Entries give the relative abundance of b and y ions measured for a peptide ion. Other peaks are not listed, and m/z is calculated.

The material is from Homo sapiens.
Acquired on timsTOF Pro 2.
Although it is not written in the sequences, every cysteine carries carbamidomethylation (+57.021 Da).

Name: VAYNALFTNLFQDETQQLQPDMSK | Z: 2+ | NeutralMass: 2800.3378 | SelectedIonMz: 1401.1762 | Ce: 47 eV
|mass|INTENSITY|annotation|
|:---|:---|:---|
|577.265|100|y5|
|632.340|14|b6|
|705.324|81|y6|
|946.466|91|y8|
|1107.583|62|b10|
|1304.615|92|y11|
|1419.642|58|y12|
//

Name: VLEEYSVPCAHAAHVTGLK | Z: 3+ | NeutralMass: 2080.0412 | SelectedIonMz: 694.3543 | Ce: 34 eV
|mass|INTENSITY|annotation|
|:---|:---|:---|
|317.218|59|y3|
|342.202|63|b3|
|418.266|20|y4|
|471.245|68|b4|
|502.785|65|y10++|
|517.334|63|y5|
|582.801|57|y11++|
|631.327|100|y12++|
|654.393|45|y6|
|680.861|50|y13++|
|721.340|21|b6|
|724.377|50|y14++|
|725.430|53|y7|
|796.468|26|y8|
|805.909|67|y15++|
|870.430|98|y16++|
|933.526|39|y9|
|934.952|56|y17++|
|991.494|49|y18++|
|1164.594|53|y11|
|1261.647|57|y12|
|1360.715|17|y13|
//

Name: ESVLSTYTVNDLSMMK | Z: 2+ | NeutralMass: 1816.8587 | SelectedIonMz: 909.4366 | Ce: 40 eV
|mass|INTENSITY|annotation|
|:---|:---|:---|
|316.150|100|b3|
|409.194|57|y3|
|429.234|58|b4|
|496.226|58|y4|
|516.266|69|b5|
|609.310|52|y5|
|617.314|79|b6|
|724.337|46|y6|
|838.380|35|y7|
|937.448|41|y8|
|1038.496|71|y9|
|1201.559|18|y10|
|1302.607|39|y11|
|1389.639|53|y12|
|1502.723|40|y13|
//

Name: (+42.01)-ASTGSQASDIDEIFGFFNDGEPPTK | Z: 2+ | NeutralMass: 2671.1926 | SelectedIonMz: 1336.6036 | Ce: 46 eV
|mass|INTENSITY|annotation|
|:---|:---|:---|
|359.156|100|b4|
|442.266|96|y4|
|446.188|34|b5|
|645.284|78|b7|
|743.357|79|y7|
|847.343|24|b9|
|857.400|67|y8|
|960.427|23|b10|
|1004.468|24|y9|
|1204.496|26|b12|
|1208.558|65|y11|
|1317.580|90|b13|
|1355.627|68|y12|
|1464.649|55|b14|
|1468.711|11|y13|
|1597.753|68|y14|
|1668.739|11|b16|
//

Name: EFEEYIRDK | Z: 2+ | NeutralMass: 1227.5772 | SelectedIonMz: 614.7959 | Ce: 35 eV
|mass|INTENSITY|annotation|
|:---|:---|:---|
|406.161|34|b3|
|418.241|16|y3|
|531.325|6|y4|
|535.203|18|b4|
|694.388|100|y5|
|698.267|65|b5|
|823.431|14|y6|
|952.473|37|y7|
|1099.542|32|y8|
//

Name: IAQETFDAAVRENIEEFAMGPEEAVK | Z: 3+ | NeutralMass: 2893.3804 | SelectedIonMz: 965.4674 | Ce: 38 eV
|mass|INTENSITY|annotation|
|:---|:---|:---|
|442.230|44|b4|
|543.277|61|b5|
|575.304|40|y5|
|604.287|93|y11++|
|672.356|36|y6|
|690.346|29|b6|
|723.355|85|b13++|
|729.378|8|y7|
|779.897|56|b14++|
|805.373|12|b7|
|860.418|40|y8|
|908.939|17|b16++|
|931.455|19|y9|
|982.473|43|b17++|
|1017.992|39|b18++|
|1045.515|100|y19++|
|1078.524|31|y10|
|1083.512|55|b19++|
|1176.562|55|y21++|
|1207.566|41|y11|
|1227.086|75|y22++|
|1291.608|54|y23++|
|1336.609|40|y12|
|1374.645|52|b25++|
//

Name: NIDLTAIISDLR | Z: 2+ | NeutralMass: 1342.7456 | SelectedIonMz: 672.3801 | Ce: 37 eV
|mass|INTENSITY|annotation|
|:---|:---|:---|
|228.134|5|b2|
|288.203|39|y2|
|343.161|62|b3|
|403.230|58|y3|
|456.245|31|b4|
|490.262|51|y4|
|557.293|27|b5|
|603.346|55|y5|
|716.430|54|y6|
|741.414|15|b7|
|787.467|72|y7|
|854.498|47|b8|
|888.515|87|y8|
|1001.599|9|y9|
|1116.626|100|y10|
//